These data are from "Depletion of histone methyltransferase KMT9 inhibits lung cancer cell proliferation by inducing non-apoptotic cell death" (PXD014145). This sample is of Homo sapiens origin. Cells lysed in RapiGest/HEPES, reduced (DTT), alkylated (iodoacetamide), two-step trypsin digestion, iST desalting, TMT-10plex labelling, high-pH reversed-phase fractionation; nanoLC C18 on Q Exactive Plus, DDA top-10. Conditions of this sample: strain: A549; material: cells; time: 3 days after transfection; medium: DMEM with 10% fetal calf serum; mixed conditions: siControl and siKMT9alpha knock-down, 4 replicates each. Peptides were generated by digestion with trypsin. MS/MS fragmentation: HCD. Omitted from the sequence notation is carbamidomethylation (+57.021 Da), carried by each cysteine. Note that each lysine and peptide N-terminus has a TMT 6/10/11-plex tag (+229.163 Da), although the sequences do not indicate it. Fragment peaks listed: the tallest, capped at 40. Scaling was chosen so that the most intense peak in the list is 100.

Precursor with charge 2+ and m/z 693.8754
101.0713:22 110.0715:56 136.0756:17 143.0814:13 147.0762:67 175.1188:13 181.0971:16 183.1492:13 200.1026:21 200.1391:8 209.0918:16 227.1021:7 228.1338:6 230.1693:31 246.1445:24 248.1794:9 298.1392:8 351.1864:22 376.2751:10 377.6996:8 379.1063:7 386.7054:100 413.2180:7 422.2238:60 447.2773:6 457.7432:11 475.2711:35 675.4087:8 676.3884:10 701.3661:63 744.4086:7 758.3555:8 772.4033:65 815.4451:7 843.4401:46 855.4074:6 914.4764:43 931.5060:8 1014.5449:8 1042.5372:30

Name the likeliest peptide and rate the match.
GSTPEAAAQVVQ
Assignment confidence: 0.99

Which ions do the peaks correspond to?
- imm Q, 101.0713
- internal AA, 143.0814
- y1, 147.0762
- internal AQ, 200.1026
- internal PE-18, 209.0918
- internal PE, 227.1021
- y2-18, 228.1338
- cleaved tag, 230.1693
- y2, 246.1445
- internal PEA, 298.1392
- a3, 447.2773
- b3, 475.2711
- b5, 701.3661
- a6, 744.4086
- b6, 772.4033
- a7, 815.4451
- b7, 843.4401
- b8, 914.4764
- a9, 1014.5449
- b9, 1042.5372